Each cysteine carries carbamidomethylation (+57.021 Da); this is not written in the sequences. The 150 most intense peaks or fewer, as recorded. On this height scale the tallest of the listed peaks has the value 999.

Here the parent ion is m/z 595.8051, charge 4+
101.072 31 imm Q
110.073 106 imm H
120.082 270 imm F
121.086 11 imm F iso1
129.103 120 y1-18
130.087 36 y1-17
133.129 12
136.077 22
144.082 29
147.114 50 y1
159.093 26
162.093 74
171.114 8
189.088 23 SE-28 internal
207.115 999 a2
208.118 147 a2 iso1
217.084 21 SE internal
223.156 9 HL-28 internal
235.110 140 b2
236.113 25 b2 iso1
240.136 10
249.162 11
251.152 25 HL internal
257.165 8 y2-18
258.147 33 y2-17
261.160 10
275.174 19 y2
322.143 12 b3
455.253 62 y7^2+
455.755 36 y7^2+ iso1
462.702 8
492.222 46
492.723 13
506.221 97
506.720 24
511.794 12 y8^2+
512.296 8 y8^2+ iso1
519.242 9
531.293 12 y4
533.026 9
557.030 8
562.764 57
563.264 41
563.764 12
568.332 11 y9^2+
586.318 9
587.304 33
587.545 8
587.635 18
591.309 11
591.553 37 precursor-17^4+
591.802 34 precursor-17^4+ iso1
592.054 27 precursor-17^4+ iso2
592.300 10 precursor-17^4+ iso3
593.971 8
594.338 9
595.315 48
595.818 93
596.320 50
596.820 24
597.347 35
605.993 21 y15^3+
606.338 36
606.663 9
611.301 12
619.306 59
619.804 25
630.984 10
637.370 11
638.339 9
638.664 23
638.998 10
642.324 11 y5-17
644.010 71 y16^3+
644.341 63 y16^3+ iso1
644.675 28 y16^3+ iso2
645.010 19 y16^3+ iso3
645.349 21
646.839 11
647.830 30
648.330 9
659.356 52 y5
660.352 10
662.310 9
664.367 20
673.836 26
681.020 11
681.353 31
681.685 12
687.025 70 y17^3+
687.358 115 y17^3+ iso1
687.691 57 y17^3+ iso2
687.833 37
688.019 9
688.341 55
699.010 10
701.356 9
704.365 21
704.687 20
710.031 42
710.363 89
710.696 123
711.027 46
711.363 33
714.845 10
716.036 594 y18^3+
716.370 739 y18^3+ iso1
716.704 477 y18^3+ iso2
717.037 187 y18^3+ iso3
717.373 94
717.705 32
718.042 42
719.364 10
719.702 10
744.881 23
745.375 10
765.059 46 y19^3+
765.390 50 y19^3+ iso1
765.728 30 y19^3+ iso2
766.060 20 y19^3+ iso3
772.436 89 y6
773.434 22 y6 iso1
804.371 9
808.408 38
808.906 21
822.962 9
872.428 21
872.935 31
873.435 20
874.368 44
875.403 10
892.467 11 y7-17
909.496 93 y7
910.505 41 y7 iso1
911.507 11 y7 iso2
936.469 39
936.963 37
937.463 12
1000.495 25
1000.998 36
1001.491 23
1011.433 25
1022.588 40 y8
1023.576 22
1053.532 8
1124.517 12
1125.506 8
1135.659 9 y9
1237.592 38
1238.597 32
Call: SFSENGDRSQHLLHLQQQQK 99%
Elemental formula: C100H158N34O34
Protein's organism: Homo sapiens
Measured neutral mass: 2379.191 Da

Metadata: The sample was taken from Homo sapiens. The sample: extract: whole proteome; method: triplex SILAC (light/medium/heavy), basic reversed-phase fractionation, Q Exactive; silac mix: light lenalidomide 1 uM, medium lenalidomide 10 uM, heavy DMSO; fraction: 02. Proteolysis was carried out with trypsin. Dissociation method: HCD.